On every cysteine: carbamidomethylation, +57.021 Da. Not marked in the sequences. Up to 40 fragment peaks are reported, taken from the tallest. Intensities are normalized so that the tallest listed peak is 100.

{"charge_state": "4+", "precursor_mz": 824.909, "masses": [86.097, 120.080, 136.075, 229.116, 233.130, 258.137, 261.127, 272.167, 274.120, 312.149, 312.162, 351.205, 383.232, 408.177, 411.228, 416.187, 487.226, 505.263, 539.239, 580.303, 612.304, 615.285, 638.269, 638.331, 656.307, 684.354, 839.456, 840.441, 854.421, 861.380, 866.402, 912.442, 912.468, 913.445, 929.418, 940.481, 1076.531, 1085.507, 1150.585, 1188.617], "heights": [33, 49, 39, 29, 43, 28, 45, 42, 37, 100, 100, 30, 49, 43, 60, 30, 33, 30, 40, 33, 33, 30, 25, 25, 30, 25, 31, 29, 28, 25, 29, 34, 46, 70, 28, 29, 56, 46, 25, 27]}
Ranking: {"AAMAAAQSGTPGPVFVELPVDVLYPYFMVQK": "tentative"}
Fragment assignments:
m/z 86.097: immonium L/I
m/z 120.080: immonium F
m/z 136.075: immonium Y
m/z 274.120: b3+
m/z 416.187: b5+
m/z 487.226: b6+
m/z 615.285: b7+
m/z 912.468: y7+
m/z 1188.617: y9+

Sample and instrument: Derived from Homo sapiens. Proteins were proteolysed with trypsin. Instrument | TripleTOF 5600.